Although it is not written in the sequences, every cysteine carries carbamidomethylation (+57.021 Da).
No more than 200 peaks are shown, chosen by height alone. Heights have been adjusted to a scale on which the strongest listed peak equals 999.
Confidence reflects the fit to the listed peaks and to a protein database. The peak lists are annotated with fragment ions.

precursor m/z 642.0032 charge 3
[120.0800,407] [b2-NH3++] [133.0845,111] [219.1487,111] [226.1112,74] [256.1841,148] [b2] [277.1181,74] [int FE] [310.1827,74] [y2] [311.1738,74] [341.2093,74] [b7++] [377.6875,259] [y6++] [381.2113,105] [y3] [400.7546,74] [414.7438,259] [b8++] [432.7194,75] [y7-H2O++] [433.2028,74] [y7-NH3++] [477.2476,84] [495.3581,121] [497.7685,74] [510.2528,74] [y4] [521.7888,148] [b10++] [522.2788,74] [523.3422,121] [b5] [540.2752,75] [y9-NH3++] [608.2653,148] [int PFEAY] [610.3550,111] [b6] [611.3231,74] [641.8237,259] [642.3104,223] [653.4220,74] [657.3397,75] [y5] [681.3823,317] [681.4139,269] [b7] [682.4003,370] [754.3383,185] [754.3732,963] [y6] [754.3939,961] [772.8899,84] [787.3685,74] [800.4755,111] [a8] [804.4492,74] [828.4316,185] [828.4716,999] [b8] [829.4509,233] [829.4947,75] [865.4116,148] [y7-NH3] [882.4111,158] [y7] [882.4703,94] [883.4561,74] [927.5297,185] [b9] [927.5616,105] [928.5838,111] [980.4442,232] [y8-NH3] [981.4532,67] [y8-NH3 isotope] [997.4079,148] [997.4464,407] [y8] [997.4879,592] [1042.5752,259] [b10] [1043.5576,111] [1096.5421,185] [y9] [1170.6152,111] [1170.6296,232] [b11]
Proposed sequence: VRPGISAFVDQPFEAYK
Match confidence: 0.99
Elemental formula: C90H134N22O25
Matched intensity: 55%
Bond coverage: 12 of 16
Order taken from the database: V1-R2, P3-I5, Y16-K17

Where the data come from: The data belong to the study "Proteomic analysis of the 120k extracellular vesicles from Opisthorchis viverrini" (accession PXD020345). Sample source (organism): Opisthorchis viverrini. Experimental condition: material: 120k extracellular vesicles from adult worm excretory/secretory products; medium: RPMI 1640 with 1% glucose; extract: intravesicular cargo proteins (sonication release); fraction: gel slice 2. Digestion enzyme: trypsin. These spectra were measured on TripleTOF 6600.